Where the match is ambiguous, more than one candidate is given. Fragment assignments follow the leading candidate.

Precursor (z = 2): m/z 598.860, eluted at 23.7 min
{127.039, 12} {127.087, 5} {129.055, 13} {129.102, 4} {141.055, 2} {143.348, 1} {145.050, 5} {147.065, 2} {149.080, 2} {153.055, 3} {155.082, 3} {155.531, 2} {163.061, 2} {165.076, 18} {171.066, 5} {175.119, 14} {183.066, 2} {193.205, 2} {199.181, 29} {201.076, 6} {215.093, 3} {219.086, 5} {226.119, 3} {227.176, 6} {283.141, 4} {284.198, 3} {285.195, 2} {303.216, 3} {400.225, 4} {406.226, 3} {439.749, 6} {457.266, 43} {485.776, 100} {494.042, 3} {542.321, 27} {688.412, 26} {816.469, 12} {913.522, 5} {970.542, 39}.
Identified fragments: 175.119 y1 +R, 303.216 y2 +K, 688.412 y6, 816.469 y7 +Q, 913.522 y8 +P, 457.266 y8++, 970.542 y9 +G, 485.776 y9++, 542.321 y10++ +L, 227.176 b2 +IL, 284.198 b3 +G, 400.225 y7-NH3++, 199.181 a2, 127.087 internal GP-CO, 155.082 internal GP, 226.119 internal PQ, 283.141 internal GPQ
What it could be:
1. ILGPQGNTIKR - 99%
Formula: C52H93N17O15 | Theoretical neutral mass: 1195.7037 Da | Explained intensity: 76% | Source protein: KH domain-containing, RNA-binding, signal transduction-associated protein 1 (KHDRBS1, Q07666) | Position in protein: 176-186 | Precursor neutral mass: 1195.705 Da

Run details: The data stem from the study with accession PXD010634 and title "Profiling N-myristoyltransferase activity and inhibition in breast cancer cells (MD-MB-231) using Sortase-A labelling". Taxonomy: Homo sapiens. Lysates labelled with SrtA and Biotin-ALPET-Haa (or no enzyme), chloroform/methanol precipitation, trypsin digestion, NeutrAvidin peptide enrichment, stage-tip desalting; nanoLC (50 cm PepMap, 2 h gradient) Q Exactive DDA HCD, label-free. Sample details: strain: MDA-MB-231; material: cell lysate; treatment: IMP-1088 (NMT inhibitor); dose: 100 nM; time: 24 h; medium: low-glucose DMEM with 10% FBS; extract: no SrtA control, biotin peptide enrichment. Digestion: trypsin. The spectra come from Q Exactive, and fragmentation was by HCD.